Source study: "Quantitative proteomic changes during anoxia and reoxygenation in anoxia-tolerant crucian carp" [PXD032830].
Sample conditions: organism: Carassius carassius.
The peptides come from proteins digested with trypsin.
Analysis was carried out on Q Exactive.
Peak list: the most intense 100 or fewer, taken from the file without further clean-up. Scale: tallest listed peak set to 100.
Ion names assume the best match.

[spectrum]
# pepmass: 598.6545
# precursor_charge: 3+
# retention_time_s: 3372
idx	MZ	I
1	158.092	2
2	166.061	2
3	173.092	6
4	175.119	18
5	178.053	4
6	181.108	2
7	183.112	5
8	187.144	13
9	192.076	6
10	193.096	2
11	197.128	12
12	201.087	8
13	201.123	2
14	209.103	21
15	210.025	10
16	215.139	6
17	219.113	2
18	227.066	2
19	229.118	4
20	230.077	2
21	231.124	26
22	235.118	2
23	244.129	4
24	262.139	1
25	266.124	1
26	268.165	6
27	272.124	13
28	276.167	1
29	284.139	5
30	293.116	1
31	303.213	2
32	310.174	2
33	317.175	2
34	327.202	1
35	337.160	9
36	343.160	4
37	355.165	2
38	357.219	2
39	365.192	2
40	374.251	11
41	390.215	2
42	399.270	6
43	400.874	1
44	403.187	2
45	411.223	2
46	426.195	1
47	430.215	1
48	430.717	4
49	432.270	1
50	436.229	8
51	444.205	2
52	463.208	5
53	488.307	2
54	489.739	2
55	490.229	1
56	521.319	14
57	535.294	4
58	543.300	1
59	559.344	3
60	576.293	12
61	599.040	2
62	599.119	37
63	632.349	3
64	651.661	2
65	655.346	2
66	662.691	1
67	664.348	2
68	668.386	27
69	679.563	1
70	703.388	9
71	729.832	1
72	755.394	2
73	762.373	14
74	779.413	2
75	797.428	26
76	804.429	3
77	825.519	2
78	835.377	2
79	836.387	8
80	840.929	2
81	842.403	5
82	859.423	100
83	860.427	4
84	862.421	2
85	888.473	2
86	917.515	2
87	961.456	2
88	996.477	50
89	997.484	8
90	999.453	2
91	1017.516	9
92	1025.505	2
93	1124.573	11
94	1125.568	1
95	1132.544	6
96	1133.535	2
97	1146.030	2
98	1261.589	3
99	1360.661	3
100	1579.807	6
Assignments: 175.119 (y1); 463.208 (y3); 576.293 (y4); 762.373 (y5); 859.423 (y6); 430.215 (y6^2); 996.477 (y7); 1124.573 (y8); 1579.807 (y13); 840.929 (y14^2); 215.139 (b2); 357.219 (b4); 158.092 (y1-NH3); 842.403 (y6-NH3); 490.229 (y7-NH3^2); 197.128 (b2-H2O); 268.165 (b3-H2O); 917.515 (b9-H2O); 187.144 (a2); 173.092 (int TA); 201.087 (int AE); 235.118 (int HP); 244.129 (int TAA); 272.124 (int AAE); 284.139 (int PW); 343.160 (int AAEA); 860.427 (y6+i); 997.484 (y7+i); 1125.568 (y8+i)
Assignment: ITAAEALKHPWIC(+57.02)QR (confidence 99%)
Mods: carbamidomethylation on C13
Elemental formula: C80H128N24O21S
Precursor mass error: +0.6 ppm
Share of listed intensity explained: 48%
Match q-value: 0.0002
Likely also present: AHQVVEDGYEFFAKR, charge 3, m/z 599.30; its peaks: 209.103 (b2); 303.213 (y2); 337.160 (b3); 374.251 (y3); 436.229 (b4); 521.319 (y4); 535.294 (b5); 668.386 (y5); 797.428 (y6); 836.387 (b8); 999.453 (b9); 1017.516 (y8); 1132.544 (y9); 1261.589 (y10)